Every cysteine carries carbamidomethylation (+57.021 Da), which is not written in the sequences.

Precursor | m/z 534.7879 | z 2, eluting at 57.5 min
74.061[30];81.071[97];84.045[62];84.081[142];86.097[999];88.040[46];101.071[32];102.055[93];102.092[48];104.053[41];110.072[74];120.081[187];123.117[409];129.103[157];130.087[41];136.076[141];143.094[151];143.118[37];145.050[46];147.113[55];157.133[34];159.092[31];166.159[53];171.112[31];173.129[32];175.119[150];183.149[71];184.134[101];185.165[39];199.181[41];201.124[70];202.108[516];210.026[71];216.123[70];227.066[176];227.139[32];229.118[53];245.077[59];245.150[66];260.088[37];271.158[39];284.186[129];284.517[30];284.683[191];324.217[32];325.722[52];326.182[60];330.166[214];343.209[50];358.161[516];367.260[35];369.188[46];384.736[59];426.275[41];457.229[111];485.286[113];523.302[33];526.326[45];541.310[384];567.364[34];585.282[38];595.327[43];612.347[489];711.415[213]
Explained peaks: T immonium 74.061; L/I immonium 86.097; D immonium 88.040; a(1) 102.055; internal-VA-CO 143.118; internal-VA 171.112; y(1) 175.119; internal-DL-CO 201.124; b(2)-H2O 227.066; internal-DL 229.118; b(2) 245.077; y(5)²⁺ 271.158; y(3)-NH3 326.182; a(3) 330.166; y(3) 343.209; b(3) 358.161; b(4) 457.229; y(5)-H2O 523.302; y(5) 541.310; y(6) 612.347; y(7) 711.415
Putative peptide: [Acetyl]-SDLVAPTPAR
Confidence: 99%
Alternative assignments: none close
Modifications: acetylation on the N-terminus; Theoretical neutral mass: 1067.5611 Da; Precursor error: +0.1 ppm; Explained intensity: 51%; Bonds covered: 6 of 9; Protein match: ACT domain-containing protein (Esi_0019_0004, D8LH40); Residues the ladder does not order: S1-D2, P6-T7, P8-A9

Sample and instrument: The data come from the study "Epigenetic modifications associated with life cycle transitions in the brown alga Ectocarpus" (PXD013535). The biological material was derived from Ectocarpus siliculosus. The sample: strain: Ec32; material: histones from isolated nuclei; extract: acid-extracted histones, SDS-PAGE gel band, protease digest. Enzyme: trypsin. The measurements used Q Exactive HF-X as the mass spectrometer and HCD for fragmentation.